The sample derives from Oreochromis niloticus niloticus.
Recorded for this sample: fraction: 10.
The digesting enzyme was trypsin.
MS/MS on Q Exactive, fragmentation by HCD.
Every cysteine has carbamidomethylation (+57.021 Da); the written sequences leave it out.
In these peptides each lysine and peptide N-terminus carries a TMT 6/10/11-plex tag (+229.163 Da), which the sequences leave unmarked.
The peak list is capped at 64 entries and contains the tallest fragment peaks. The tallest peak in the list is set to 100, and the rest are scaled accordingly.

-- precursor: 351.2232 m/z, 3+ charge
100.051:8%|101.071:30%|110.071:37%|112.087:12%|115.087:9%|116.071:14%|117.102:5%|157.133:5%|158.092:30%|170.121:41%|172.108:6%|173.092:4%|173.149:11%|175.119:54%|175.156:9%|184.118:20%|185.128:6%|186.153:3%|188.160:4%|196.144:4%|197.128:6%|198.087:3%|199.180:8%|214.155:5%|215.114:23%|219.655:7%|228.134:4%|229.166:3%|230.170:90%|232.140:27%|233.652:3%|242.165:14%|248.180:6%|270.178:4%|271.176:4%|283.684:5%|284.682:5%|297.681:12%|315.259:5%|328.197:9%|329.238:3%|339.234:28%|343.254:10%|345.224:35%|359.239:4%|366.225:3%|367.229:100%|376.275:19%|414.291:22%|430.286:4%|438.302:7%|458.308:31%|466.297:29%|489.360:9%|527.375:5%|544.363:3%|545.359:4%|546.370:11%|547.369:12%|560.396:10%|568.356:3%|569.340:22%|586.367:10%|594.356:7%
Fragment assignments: 101.071 [Imm-Q], 110.071 [Imm-H], 112.087 [Imm-R-NH3], 158.092 [y1-NH3], 175.119 [y1], 184.118 [b1++], 215.114 [y2-NH3], 228.134 [int VQ], 230.170 [whole tag], 232.140 [y2], 233.652 [b2++], 297.681 [b3++], 328.197 [y3-NH3], 339.234 [a1], 345.224 [y3], 367.229 [b1], 438.302 [a2], 458.308 [y4], 466.297 [b2], 569.340 [y5-NH3], 586.367 [y5], 594.356 [b3]
Ranked matches:
* HVQLLGR	99%
PTMs: only the fixed ones | Precursor error: -2.2 ppm | Cleavages seen: 6 of 6 | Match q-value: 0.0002 | Measured neutral mass: 1050.648 Da